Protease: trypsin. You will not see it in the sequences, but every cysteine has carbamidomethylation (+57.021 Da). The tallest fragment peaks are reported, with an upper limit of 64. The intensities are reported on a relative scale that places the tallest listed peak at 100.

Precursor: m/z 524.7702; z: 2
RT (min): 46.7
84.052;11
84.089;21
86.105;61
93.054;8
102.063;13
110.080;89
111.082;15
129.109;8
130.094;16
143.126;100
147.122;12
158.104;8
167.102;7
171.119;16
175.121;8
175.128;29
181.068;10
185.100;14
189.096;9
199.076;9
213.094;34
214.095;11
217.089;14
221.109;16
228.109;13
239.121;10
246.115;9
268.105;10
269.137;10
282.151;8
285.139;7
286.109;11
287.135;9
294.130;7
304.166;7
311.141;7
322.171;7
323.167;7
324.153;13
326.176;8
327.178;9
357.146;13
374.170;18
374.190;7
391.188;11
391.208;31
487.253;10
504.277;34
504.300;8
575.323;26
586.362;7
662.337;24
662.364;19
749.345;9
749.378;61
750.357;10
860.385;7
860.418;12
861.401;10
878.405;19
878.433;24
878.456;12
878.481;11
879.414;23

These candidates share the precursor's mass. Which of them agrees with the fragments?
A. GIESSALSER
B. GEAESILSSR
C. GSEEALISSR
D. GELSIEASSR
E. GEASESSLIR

Which one? A, GIESSALSER. b and y ions matched in the spectrum: 8 for A, 1 for B, 1 for C, 3 for D and 1 for E.

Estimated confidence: very strong
Peak identities:
y1 175.12
y2-NH3 287.14
y2 304.17
y6-NH3++ 323.17
y3-NH3 374.17
y3 391.19
y4-NH3 487.25
y4 504.28
y5 575.32
y6 662.34
y7 749.38
y8-H2O 860.42
y8-NH3 861.40
y8 878.43